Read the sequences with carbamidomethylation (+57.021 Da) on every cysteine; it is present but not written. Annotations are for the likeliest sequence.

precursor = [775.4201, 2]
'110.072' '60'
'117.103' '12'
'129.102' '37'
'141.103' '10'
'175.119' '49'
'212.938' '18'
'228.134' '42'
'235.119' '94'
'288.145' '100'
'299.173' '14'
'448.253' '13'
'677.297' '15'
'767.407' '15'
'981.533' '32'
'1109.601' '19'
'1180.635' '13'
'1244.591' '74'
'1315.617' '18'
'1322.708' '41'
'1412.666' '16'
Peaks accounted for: y1 = 175.119, b2 = 228.134, b3 = 299.173, y4 = 448.253, y7 = 767.407, y9 = 981.533, y10 = 1109.601, y11 = 1180.635, y13 = 1322.708
Peptide call: VQAAAQTLGYVVSSR [99%]
PTMs: none | Matched intensity: 34% | Cleavages seen: 8 of 14 | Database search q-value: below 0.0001 | Observed mass: 1548.826 Da

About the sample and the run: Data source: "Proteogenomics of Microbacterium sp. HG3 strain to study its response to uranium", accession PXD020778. Source species: Microbacterium sp. Experimental condition: strain: HG3. Protein digestion was performed with trypsin. Instrument of acquisition: Q Exactive HF.